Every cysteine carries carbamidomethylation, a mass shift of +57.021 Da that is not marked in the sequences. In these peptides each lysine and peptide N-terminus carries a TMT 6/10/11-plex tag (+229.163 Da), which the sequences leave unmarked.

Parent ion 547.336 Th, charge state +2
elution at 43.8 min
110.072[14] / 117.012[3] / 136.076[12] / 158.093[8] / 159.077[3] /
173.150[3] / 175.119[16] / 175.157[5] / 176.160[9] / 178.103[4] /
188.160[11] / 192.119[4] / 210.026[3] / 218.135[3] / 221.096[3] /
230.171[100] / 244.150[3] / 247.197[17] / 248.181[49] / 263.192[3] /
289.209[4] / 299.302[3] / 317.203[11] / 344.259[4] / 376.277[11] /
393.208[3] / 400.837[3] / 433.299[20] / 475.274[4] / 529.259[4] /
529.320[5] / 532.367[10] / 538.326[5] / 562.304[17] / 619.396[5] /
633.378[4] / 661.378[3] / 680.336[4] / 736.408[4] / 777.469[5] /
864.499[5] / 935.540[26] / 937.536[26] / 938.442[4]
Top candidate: SGTSVGK
Confidence: probable, 95%
Modified residues: only the fixed ones; Elemental formula: C41[13C]8H86N10[15N]2O15; Theoretical neutral mass: 1092.6545 Da; Explained intensity: 43%; Bonds covered: 5 of 6; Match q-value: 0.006; Precursor neutral mass: 1092.657 Da; Order not shown by the fragments: G2-T3
Annotated peaks:
cleaved tag 230.171
a1 289.209
b1 317.203
y1 376.277
y2 433.299
b3 475.274
y3 532.367
prec-H2O²⁺ 538.326
b4 562.304
y4 619.396
a5 633.378
b5 661.378
y6 777.469

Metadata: Peptides were produced with trypsin as the protease. MS used: Q Exactive HF.